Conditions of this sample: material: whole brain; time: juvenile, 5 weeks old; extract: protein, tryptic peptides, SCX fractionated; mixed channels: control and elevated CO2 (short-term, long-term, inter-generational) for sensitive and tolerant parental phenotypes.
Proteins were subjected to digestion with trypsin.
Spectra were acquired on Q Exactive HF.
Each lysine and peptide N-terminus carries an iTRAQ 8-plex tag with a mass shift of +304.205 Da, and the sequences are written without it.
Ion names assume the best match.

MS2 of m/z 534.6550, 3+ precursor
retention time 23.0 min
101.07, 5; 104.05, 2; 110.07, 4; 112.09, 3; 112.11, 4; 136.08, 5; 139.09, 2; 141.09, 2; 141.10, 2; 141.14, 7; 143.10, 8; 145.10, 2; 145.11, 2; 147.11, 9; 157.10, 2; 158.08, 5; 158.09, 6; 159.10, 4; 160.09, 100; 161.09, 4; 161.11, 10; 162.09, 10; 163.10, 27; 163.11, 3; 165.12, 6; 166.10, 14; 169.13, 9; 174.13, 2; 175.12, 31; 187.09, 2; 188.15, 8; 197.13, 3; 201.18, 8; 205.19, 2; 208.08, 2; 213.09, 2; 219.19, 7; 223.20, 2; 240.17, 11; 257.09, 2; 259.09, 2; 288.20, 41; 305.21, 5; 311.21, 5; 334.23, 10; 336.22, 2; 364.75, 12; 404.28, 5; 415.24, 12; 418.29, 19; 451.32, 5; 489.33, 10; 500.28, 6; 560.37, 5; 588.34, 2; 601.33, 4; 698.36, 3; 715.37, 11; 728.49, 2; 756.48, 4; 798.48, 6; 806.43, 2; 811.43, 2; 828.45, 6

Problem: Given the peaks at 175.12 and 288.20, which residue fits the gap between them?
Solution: With a residue mass of 113.08, leucine or isoleucine (L/I) matches the gap of 113.08.

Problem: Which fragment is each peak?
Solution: 175.12: y1, 288.20: y2, 500.28: y4, 601.33: y5, 715.37: y6, 828.45: y7, 418.29: b1, 489.33: b2, 560.37: b3, 158.09: y1-NH3, 811.43: y7-NH3, 756.48: b5-H2O, 112.09: immonium R-NH3, 305.21: tag ion

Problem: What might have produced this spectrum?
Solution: IAATILNTPDLR 99%

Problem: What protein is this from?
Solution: Aspartate aminotransferase (A0A3Q1GDW7), residues 324 to 335.

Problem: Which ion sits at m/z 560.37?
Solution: mz=560.37; ion=b3; description=the first 3 residues (IAA), charge 1+